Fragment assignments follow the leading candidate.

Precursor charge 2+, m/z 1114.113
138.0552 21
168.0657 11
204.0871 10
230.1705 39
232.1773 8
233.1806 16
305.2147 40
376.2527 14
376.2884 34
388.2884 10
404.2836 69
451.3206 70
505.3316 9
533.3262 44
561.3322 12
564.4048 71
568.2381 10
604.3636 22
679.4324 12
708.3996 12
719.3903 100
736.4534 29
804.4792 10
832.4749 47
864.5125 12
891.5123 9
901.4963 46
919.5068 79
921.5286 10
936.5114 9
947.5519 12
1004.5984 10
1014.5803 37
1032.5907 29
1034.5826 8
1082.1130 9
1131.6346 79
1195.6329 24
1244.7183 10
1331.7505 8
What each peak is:
451.3206  y1
564.4048  y2
679.4324  y3
736.4534  y4
864.5125  y5
1195.6329  y8
404.2836  b1
533.3262  b2
604.3636  b3
719.3903  b4
832.4749  b5
919.5068  b6
1032.5907  b7
947.5519  y6-CH4SO
1034.5826  y7-CH4SO
1131.6346  y8-CH4SO
1244.7183  y9-CH4SO
1331.7505  y10-CH4SO
901.4963  b6-H2O
1014.5803  b7-H2O
376.2884  a1
505.3316  a2
804.4792  a5
891.5123  a6
1004.5984  a7
1082.1130  parent-CH4SO(2+)
305.2147  cleaved tag
Putative peptide: [TMTpro]-VEADLSLPSM[Oxidation]QGDLK[TMTpro], firm, 99%
Modifications: a TMTpro tag on the N-terminus, oxidation on M10 and a TMTpro tag on K15
Chemical formula: C84[13C]14H165N19[15N]4O32S
Bonds covered: 12 of 14
Species: Homo sapiens
Order not shown by the fragments: P8-M10

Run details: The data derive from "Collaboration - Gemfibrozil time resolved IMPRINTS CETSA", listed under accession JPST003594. The sample was prepared from Homo sapiens. Conditions of this sample: strain: PC3; fraction: 7. Digestion: trypsin. MS2 spectra: HCD, acquired on Q Exactive.